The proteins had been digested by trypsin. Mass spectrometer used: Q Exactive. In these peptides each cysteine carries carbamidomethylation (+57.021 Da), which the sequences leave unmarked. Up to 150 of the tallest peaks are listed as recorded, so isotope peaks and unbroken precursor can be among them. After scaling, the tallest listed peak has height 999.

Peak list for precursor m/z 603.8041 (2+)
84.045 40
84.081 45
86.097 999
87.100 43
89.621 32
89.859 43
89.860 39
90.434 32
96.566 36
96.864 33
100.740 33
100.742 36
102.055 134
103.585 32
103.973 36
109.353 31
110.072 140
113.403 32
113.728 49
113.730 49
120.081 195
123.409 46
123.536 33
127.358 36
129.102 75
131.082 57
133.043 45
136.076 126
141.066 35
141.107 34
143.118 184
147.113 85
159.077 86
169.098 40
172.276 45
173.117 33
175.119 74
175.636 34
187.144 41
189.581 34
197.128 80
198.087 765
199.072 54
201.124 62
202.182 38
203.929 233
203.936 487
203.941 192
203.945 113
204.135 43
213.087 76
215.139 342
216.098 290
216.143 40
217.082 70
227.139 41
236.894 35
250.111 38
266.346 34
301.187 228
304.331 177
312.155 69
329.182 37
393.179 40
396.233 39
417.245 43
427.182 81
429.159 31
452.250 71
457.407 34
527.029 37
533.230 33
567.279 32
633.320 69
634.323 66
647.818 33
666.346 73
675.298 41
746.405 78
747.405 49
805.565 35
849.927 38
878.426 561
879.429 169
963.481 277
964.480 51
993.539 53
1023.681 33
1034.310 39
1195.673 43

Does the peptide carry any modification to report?
No reportable modification.

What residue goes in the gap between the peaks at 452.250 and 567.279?
The difference is 115.029, which corresponds to aspartate (D), residue mass 115.027.

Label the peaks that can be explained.
147.11 (y1), 204.14 (y2), 452.25 (y4), 567.28 (y5), 666.35 (y6), 878.43 (y8), 159.08 (b2), 216.10 (b3), 329.18 (b4), 129.10 (y1-H2O), 141.07 (b2-H2O), 198.09 (b3-H2O), 131.08 (a2), 301.19 (a4), 312.16 (int. PDV), 427.18 (int. PDVD), 675.30 (int. PDVDTF), 84.08 (imm(K-NH3)), 86.10 (imm(L/I)), 120.08 (imm(F)), 87.10 (imm(L/I) M+1), 879.43 (y8 M+1)

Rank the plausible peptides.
{"ASGLPDVDTFGK": "99%"}

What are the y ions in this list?
y1, y2, y4, y5, y6 and y8.

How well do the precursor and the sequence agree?
Theoretical m/z 603.8037; mass error +0.7 ppm.